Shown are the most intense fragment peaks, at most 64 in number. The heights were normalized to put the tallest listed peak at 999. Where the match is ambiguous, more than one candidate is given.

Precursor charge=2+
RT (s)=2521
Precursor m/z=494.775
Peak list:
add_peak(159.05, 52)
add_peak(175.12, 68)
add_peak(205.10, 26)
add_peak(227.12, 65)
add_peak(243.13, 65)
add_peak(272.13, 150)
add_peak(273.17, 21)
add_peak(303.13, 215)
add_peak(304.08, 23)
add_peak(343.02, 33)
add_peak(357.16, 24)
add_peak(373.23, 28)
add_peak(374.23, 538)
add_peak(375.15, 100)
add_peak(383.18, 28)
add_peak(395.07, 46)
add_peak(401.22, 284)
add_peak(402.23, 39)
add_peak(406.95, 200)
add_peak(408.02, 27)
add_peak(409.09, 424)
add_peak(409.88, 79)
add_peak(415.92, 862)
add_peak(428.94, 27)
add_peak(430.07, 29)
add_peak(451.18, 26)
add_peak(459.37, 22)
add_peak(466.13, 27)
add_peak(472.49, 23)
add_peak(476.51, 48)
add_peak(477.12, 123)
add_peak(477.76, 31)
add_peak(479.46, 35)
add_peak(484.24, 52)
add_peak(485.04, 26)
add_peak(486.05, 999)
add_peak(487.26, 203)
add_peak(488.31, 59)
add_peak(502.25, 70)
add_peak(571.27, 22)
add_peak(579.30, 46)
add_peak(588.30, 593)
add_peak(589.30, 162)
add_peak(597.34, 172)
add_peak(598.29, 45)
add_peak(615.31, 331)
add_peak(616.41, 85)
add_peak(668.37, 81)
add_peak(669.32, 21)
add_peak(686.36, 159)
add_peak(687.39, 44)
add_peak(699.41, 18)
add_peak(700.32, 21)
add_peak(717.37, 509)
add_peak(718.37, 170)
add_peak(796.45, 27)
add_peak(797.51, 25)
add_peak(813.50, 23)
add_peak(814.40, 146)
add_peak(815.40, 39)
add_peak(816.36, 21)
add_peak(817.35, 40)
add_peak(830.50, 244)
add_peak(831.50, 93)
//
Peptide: SSPTEALRK (prob. 60%); SPSTEALRK (prob. 15%); anything else (prob. 25%)
Observed mass: 987.535 Da
Matched peaks (top candidate): 175.12: b2, 272.13: b3, 303.13: y2, 373.23: b4, 415.92: y3, 484.24: b5-H2O, 486.05: precursor-H2O^2, 502.25: b5, 668.37: b7-H2O, 669.32: b7-H2O iso1, 686.36: b7, 687.39: b7 iso1, 699.41: y6-H2O, 700.32: y6-NH3, 717.37: y6, 718.37: y6 iso1, 796.45: y7-H2O, 814.40: y7, 815.40: y7 iso1

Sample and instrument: The biological material was derived from Escherichia coli. Sample details: method: C18 nanoLC, Orbitrap Fusion Lumos, positive mode, DDA CID. The proteins underwent trypsin digestion. The fragments were produced by CID. The fragment scans are low resolution (about ±0.5 m/z).